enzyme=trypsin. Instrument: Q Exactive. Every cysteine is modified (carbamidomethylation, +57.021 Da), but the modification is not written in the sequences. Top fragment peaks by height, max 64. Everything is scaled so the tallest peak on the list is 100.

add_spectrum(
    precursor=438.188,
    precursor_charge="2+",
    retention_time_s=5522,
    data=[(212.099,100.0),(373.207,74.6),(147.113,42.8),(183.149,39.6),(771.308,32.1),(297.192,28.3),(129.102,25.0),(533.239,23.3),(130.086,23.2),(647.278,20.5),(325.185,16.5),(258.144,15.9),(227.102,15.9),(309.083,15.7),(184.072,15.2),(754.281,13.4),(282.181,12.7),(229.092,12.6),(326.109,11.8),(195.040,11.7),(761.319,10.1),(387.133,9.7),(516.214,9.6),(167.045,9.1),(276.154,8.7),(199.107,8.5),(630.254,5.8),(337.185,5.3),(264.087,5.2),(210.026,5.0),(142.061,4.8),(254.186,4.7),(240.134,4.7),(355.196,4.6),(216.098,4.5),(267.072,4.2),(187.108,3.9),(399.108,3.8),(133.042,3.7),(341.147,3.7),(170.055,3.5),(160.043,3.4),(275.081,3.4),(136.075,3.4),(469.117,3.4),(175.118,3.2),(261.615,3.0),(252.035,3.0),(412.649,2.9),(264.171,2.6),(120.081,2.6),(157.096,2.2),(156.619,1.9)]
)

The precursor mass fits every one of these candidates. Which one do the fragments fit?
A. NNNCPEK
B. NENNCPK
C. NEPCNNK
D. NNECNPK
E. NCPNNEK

NNNCPEK (A).

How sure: 0.99
Fragment annotation:
mz,ion
373.207,y3
147.113,y1
129.102,y1-H2O
533.239,y4
130.086,y1-NH3
647.278,y5
258.144,y2-H2O
229.092,b2
326.109,b3-NH3
761.319,y6
387.133,CPE internal
516.214,y4-NH3
276.154,y2
630.254,y5-NH3
355.196,y3-H2O
133.042,C(cam) immonium